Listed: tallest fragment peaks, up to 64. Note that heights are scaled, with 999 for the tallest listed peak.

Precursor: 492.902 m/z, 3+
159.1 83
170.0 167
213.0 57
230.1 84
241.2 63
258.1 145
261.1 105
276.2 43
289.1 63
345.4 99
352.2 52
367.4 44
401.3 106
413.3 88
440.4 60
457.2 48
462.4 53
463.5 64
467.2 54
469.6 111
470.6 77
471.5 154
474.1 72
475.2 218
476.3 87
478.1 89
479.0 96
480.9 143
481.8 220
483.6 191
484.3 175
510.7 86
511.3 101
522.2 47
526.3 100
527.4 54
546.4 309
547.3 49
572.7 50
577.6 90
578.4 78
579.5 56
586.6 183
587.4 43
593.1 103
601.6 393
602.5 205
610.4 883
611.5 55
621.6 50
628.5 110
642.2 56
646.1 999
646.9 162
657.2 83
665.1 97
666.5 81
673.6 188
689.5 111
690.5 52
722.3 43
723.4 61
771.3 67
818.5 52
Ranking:
- WAQAAMEYLHEK (prob. 0.99)
PTMs: none | Molecular formula: C67H97N17O19S | Calculated monoisotopic mass: 1475.6867 Da | Intensity explained: 46% | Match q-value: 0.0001 | Source protein: Uncharacterized protein (Tb10.389.1710, Q389D7) | Position in protein: 37-48 | Organism: Trypanosoma brucei | Neutral mass: 1475.684 Da
Identified fragments: 159.1 is imm. W | 230.1 is a2 | 258.1 is b2 | 276.2 is y2 | 345.4 is y5++ | 413.3 is y3 | 457.2 is b4 | 475.2 is y7++ | 510.7 is y8++ | 526.3 is y4 | 546.4 is y9++ | 601.6 is b10++ | 610.4 is y10++ | 646.1 is y11++ | 689.5 is y5 | 690.5 is y5 isotope | 818.5 is y6

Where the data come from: This one is from Trypanosoma brucei brucei TREU927. Experimental condition: strain: TREU927; material: affinity-purified mitoribosomal small subunit assembly intermediate. The digesting enzyme was trypsin. Analysis was carried out on LTQ Orbitrap Elite. Fragment tolerance: 0.5 m/z.